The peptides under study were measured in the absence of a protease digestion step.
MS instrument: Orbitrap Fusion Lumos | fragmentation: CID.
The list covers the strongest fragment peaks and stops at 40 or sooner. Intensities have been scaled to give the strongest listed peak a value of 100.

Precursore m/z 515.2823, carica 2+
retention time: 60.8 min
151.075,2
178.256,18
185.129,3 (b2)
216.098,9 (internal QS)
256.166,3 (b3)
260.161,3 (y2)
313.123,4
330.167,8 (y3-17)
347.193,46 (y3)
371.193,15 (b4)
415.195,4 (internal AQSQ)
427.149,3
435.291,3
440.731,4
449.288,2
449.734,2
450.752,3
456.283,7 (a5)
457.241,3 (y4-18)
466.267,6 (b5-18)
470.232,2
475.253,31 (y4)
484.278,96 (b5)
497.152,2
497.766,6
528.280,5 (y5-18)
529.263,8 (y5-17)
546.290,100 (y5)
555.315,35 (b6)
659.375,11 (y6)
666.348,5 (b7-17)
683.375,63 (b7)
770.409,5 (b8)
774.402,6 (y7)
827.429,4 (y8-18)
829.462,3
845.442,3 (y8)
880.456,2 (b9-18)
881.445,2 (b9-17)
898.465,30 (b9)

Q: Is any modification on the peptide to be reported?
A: No modifications to list.

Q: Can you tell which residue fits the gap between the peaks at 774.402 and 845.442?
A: Observed 71.040, residue mass 71.037, matched to alanine (A).

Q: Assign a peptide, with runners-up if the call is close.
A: ALADIAQSQL (very strong, 99%)

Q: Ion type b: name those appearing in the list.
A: b2, b3, b4, b5, b6, b7, b8 and b9.